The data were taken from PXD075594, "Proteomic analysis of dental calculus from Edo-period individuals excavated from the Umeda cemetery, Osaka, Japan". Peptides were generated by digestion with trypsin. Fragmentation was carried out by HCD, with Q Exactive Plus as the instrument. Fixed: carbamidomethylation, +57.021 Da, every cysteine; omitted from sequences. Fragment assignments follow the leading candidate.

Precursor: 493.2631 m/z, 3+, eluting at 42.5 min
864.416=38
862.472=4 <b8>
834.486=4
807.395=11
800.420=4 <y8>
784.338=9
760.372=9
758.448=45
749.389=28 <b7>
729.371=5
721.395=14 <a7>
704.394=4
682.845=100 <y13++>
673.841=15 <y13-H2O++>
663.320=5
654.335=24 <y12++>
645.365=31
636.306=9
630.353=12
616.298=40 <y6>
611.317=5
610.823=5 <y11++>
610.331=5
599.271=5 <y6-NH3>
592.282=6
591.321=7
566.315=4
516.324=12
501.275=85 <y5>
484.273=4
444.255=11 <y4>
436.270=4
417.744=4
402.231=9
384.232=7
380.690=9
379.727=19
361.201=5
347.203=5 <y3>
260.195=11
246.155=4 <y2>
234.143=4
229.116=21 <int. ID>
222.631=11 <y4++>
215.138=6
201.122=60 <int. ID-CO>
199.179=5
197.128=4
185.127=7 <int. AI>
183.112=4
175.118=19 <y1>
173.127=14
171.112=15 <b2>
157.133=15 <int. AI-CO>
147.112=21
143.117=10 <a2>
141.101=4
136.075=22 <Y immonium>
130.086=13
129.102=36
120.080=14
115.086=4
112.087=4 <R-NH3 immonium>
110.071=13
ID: IGSTRYAIDGPTAR [99%]
Formula: C63H104N20O21; Cleavages seen: 11 of 13; Neutral mass: 1476.767 Da